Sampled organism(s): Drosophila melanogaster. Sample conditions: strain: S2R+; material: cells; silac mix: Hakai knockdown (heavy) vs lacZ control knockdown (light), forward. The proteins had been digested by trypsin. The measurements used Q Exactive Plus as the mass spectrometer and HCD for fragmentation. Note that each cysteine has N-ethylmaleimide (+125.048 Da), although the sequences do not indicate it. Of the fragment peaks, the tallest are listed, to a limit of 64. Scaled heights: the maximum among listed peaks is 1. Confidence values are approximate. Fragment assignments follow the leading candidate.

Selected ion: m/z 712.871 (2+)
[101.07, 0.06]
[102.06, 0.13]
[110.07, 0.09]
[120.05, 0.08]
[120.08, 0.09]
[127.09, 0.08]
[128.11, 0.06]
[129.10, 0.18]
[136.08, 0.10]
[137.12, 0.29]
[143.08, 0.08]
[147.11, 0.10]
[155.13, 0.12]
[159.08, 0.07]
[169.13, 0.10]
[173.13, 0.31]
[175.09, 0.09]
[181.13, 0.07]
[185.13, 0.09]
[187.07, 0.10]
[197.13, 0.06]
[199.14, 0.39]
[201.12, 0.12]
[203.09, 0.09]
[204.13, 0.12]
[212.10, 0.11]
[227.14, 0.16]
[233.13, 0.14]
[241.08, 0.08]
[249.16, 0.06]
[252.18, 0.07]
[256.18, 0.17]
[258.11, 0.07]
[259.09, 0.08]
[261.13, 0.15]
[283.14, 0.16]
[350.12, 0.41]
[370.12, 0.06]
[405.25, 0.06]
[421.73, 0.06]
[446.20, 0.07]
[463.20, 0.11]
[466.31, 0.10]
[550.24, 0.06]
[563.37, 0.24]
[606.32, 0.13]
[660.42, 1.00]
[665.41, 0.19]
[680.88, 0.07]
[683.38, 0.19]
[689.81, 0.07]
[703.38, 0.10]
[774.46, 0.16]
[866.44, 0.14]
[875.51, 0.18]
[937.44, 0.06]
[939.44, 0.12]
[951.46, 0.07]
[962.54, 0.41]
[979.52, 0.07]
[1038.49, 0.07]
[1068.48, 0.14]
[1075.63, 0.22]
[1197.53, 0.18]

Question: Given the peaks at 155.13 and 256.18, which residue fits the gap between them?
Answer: They sit 101.05 apart, and that matches threonine (T) (residue mass 101.05).

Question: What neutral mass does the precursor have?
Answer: M = (m/z − 1.00728) × 2 = 1423.727 Da.

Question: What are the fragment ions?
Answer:
155.13 y1
256.18 y2
466.31 y4
563.37 y5
660.42 y6
774.46 y7
875.51 y8
962.54 y9
1075.63 y10
203.09 b2
350.12 b3
463.20 b4
550.24 b5
137.12 y1-H2O
175.09 a2
680.88 prec-CH4SO^2
405.25 internal PPPI

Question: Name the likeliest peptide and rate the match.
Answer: AMM[Oxidation]LSTNPPPITK[Label:13C(6)15N(2)] (confidence 98%)